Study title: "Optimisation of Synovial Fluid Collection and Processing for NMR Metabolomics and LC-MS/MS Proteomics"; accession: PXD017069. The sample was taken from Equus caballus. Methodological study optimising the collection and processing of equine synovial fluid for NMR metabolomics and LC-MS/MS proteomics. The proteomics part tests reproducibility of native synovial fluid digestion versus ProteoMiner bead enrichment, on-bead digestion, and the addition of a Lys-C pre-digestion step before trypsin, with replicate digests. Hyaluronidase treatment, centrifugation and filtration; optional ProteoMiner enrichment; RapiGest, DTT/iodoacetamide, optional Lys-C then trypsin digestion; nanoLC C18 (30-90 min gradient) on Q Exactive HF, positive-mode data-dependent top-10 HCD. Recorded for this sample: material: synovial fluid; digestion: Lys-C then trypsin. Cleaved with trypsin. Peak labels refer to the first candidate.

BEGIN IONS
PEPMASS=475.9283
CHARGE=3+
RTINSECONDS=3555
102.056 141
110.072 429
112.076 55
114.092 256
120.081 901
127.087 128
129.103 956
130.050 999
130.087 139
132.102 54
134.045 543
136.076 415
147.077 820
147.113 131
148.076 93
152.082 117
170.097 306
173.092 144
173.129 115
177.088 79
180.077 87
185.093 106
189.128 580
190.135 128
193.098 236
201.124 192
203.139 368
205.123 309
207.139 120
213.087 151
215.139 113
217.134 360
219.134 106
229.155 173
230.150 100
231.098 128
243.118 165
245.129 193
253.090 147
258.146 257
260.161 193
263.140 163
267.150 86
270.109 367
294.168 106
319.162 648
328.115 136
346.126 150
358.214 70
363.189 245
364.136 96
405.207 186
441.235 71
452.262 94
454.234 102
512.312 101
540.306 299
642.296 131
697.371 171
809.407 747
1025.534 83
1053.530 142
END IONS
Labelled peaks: y1 +Q = 147.077 | y2 +L = 260.161 | b2 +RH = 294.168 | b3 +F = 441.235 | b4 +V = 540.306 | b7 +PGD = 809.407 | b7++ = 405.207 | b9 +PF = 1053.530 | y1-NH3 = 130.050 | a4 = 512.312 | a9 = 1025.534 | int PGD = 270.109 | int PFL = 358.214 | immonium H = 110.072 | immonium F = 120.081
Proposed peptide: RHFVPGDPFLLQ - near certain, 99%
Modifications: none | Elemental formula: C68H100N18O16 | Calculated mass: 1424.7565 Da | Cleavages seen: 7 of 11 | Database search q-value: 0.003 | Protein match: C4a anaphylatoxin (LOC100059239, A0A9L0R7H5) | Protein positions: 376-387 | Taxon: Equus caballus | Neutral mass: 1424.763 Da